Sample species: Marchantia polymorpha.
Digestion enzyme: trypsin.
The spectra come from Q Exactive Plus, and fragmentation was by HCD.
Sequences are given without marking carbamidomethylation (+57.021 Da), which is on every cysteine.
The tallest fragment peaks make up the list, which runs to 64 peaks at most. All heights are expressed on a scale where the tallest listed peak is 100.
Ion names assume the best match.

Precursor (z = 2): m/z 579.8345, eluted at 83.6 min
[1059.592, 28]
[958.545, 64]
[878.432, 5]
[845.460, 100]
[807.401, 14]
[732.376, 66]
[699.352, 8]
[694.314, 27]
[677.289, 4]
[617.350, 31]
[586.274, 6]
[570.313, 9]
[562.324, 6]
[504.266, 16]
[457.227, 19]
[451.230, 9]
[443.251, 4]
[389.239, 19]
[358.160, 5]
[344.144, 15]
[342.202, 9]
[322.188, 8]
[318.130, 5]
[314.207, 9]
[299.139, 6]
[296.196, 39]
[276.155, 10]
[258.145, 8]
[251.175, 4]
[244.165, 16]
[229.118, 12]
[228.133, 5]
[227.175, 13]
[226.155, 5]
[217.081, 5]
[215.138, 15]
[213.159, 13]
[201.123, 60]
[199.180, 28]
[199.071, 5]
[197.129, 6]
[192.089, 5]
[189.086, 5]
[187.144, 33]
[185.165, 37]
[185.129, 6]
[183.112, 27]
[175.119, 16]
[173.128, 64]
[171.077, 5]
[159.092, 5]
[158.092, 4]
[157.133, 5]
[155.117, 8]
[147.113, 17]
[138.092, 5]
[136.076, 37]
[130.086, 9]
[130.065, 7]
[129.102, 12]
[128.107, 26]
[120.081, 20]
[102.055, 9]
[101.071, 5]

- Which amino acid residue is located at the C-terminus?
  It is lysine (K).

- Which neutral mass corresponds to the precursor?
  In daltons, 1157.654, from (m/z − 1.00728) × 2.

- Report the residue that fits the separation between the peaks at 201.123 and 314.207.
  Measured gap 113.084 versus residue mass 113.084: a match to leucine or isoleucine (L/I).

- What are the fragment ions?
  y1+ +K (147.113), y2+ +E (276.155), y3+ +L (389.239), y4+ +D (504.266), y5+ +L (617.350), y6+ +D (732.376), y7+ +L (845.460), y8+ +I (958.545), y9+ +T (1059.592), b2+ +VT (201.123), b3+ +I (314.207), y1-H2O+ (129.102), y1-NH3+ (130.086), y2-H2O+ (258.145), b2-H2O+ (183.112), b3-H2O+ (296.196), a2+ (173.128), internal TI-CO (187.144), internal TI-H2O (197.129), internal IL-CO (199.180), internal TI (215.138), internal IL (227.175), internal LD (229.118), internal ILD (342.202), internal DLD (344.144), internal DLE (358.160), internal TILD (443.251), internal LDLD (457.227), E immonium (102.055)

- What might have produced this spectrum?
  VTILDLDLEK
Confidence in the match: 99%
Further peaks fit a co-eluting peptide: IVTSEIDTALNEEFR, 3+, precursor 579.63. Ions: y1+ (175.119), b2+ (213.159), y2+ (322.188), y3+ (451.230), y5+ (694.314), y6+ (807.401), y7+ (878.432)